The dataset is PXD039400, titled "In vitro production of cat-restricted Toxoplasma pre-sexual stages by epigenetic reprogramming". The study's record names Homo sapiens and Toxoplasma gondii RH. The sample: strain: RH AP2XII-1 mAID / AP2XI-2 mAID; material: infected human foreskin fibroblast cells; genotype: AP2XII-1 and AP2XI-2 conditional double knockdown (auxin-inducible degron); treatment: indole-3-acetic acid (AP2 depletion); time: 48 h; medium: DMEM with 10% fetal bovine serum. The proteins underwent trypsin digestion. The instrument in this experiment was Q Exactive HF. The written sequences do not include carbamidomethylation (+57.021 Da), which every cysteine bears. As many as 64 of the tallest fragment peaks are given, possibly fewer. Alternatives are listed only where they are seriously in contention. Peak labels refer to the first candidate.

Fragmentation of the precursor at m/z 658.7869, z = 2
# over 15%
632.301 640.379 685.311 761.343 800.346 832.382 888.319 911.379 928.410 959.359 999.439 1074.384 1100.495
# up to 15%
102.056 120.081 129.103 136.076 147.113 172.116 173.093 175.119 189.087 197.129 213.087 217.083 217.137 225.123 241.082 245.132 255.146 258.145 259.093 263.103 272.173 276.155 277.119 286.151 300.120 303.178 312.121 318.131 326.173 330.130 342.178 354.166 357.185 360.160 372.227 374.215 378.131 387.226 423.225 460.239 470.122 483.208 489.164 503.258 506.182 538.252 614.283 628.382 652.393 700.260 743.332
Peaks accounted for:
- y1 +K, 147.113
- y2 +E, 276.155
- y3 +F, 423.225
- y4 +D, 538.252
- y6 +DF, 800.346
- y7 +Q, 928.410
- y8 +A, 999.439
- y9 +T, 1100.495
- b2 +SE, 217.083
- b3 +T, 318.131
- y1-H2O, 129.103
- y2-H2O, 258.145
- y7-NH3, 911.379
- b3-H2O, 300.120
- a2, 189.087
- int DFD, 378.131
- imm. E, 102.056
- imm. F, 120.081
Possible sequences:
1. SETAQDFDFEK, confident
PTMs: none
Molecular formula: C57H81N13O23
Calculated monoisotopic mass: 1315.5568 Da
Precursor mass error: +1.8 ppm
Matched intensity: 25%
Source protein: FFD and TFG box motifs protein (BN1205_016880, B9PHG6)
Position in protein: 363-373
Neutral mass: 1315.559 Da